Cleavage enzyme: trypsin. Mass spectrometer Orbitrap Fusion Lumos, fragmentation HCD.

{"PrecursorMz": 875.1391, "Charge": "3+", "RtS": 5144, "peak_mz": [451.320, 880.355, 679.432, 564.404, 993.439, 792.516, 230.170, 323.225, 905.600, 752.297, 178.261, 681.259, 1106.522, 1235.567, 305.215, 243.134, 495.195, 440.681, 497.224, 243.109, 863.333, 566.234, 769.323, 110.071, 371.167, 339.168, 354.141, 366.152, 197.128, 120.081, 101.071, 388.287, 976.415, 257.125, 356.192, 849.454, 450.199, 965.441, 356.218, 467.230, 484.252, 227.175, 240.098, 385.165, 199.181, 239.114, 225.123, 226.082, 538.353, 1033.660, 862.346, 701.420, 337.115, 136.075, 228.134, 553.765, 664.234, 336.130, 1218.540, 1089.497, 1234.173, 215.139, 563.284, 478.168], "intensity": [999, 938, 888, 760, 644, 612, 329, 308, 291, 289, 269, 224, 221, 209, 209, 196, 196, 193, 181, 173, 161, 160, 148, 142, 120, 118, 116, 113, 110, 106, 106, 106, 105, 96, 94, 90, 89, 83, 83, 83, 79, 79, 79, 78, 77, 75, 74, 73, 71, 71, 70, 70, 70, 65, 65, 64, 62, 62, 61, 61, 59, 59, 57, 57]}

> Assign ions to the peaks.
y_1 451.320 | b_9 880.355 | y_3 679.432 | y_2 564.404 | b_10 993.439 | y_4 792.516 | y_5 905.600 | b_8 752.297 | b_7 681.259 | b_11 1106.522 | b_12 1235.567 | tag ion 305.215 | LE internal 243.134 | b_5 495.195 | b_9++ 440.681 | b_10++ 497.224 | NQ internal 243.109 | b_9-NH3 863.333 | b_6 566.234 | H immonium 110.071 | NQQ internal 371.167 | b_4 366.152 | Q immonium 101.071 | b_10-NH3 976.415 | QQ internal 257.125 | LNQ internal 356.192 | a_10 965.441 | ILE internal 356.218 | LNQQ internal 484.252 | IL internal 227.175 | IL-CO internal 199.181 | LE-H2O internal 225.123 | y_6 1033.660 | b_9-H2O 862.346 | LN internal 228.134 | b_11++ 553.765 | b_7-NH3 664.234 | b_12-NH3 1218.540 | b_11-NH3 1089.497 | LE-CO internal 215.139 | b_5-NH3 478.168

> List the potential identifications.
NGGHEADAQILELNQQLLDLK[TMTpro] (secure, 99%)

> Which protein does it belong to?
Microtubule-associated protein RP/EB family member 3 (Mapre3, Q6PER3), residues 193 to 213.

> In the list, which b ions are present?
b4, b5, b6, b7, b8, b9, b10, b11 and b12.

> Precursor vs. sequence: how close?
The mass error is +0.6 ppm, as the calculated m/z is 875.1385.

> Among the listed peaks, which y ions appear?
y1, y2, y3, y4, y5 and y6.